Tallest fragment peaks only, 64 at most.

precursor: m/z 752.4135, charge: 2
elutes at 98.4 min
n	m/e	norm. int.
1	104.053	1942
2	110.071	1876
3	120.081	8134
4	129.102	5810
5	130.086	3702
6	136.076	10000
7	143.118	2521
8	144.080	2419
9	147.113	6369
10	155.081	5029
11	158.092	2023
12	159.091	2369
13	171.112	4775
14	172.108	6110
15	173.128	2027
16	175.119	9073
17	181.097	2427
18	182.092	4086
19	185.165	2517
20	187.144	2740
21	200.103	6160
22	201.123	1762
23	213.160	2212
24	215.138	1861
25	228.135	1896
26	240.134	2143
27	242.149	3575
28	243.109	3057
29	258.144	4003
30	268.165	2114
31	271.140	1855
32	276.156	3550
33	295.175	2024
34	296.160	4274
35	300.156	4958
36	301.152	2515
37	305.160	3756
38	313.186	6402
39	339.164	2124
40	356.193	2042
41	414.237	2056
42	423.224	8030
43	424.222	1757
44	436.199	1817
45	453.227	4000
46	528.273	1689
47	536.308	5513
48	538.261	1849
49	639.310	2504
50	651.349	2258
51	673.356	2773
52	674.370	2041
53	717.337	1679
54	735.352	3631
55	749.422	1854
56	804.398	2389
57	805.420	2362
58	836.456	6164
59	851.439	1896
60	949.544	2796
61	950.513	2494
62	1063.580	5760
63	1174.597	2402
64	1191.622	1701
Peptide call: QALQNLSNVLFEK - 99%
Theoretical neutral mass: 1502.8093 Da
Share of listed intensity explained: 59%
Bonds covered: 10 of 12
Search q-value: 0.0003
Order not shown by the fragments: Q1-A2, N8-V9
Ion assignments:
immonium F 120.081
y1-H2O+ 129.102
y1-NH3+ 130.086
y1+ 147.113
a2+ 172.108
int(LS-CO) 173.128
b2-H2O+ 182.092
int(VL-CO) 185.165
b2+ 200.103
int(LS) 201.123
int(VL) 213.160
int(NL) 228.135
int(LQ) 242.149
int(QN) 243.109
y2-H2O+ 258.144
y2+ 276.156
b3-H2O+ 295.175
b3-NH3+ 296.160
int(SNV) 301.152
b3+ 313.186
int(LQN) 356.193
int(LSNV) 414.237
y3+ 423.224
b4-NH3+ 424.222
y4+ 536.308
b5-NH3+ 538.261
b6-NH3+ 651.349
y6+ 749.422
y7+ 836.456
b8-H2O+ 851.439
y8+ 949.544
b9-H2O+ 950.513
y9+ 1063.580
y10-NH3+ 1174.597
y10+ 1191.622

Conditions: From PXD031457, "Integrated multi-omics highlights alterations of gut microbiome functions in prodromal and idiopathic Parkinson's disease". Conditions of this sample: organism: human gut metagenome; material: feces. Protein digestion was performed with trypsin. Instrument: Q Exactive HF.